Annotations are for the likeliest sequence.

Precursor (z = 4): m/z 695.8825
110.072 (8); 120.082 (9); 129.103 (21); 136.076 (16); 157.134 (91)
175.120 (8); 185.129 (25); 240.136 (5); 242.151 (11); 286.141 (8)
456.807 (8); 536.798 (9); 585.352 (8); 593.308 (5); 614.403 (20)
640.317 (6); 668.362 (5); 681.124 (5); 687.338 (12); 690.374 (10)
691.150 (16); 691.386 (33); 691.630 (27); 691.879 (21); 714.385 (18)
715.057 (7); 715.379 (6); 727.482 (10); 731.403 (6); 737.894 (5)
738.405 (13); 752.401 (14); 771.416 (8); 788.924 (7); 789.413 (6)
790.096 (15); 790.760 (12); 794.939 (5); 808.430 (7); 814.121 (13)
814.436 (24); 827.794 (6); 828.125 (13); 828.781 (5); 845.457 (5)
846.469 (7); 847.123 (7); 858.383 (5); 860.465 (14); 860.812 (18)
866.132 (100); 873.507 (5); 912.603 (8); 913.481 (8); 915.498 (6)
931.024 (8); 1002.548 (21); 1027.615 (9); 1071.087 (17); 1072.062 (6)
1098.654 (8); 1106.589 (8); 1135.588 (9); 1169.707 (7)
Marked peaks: {"immonium H": 110.07, "immonium Y": 136.08, "a2": 157.13, "y1": 175.12, "b2": 185.13, "b3": 242.15, "int GVE": 286.14, "y8^2+": 456.81, "y11^2+": 585.35, "y5": 614.40, "precursor-18^4+": 691.39, "precursor-17^4+": 691.63, "precursor-17^4+ isotope": 691.88, "y20^3+": 714.39, "y6": 727.48, "y13^2+": 731.40, "y14^2+": 788.92, "y15^2+": 845.46, "y24^3+": 847.12, "y25^3+": 866.13, "y8": 912.60, "y19^2+": 1002.55, "y9": 1027.62, "y20^2+": 1071.09, "y10": 1098.65, "y21^2+": 1106.59, "y11": 1169.71}
Ranking: {"AIGVEVAHGGSILDYEAADGKLPLTKR": 0.99}
Formula: C123H202N34O39
Calculated monoisotopic mass: 2779.4868 Da
Share of listed intensity explained: 60%
Bond coverage: 15 of 26
Organism: Acididesulfobacillus acetoxydans

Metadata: This sample is of Acididesulfobacillus acetoxydans origin. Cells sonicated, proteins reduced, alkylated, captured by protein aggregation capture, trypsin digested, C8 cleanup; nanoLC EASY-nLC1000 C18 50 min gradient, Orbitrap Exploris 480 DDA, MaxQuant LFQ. The sample: strain: DSM 29876; material: cells; medium: anoxic basal medium with glycerol and yeast extract; time: mid-exponential phase; treatment: sulfate as electron acceptor (20 mM sulfate). Protease: trypsin. The spectra come from Orbitrap Exploris 480, and fragmentation was by HCD.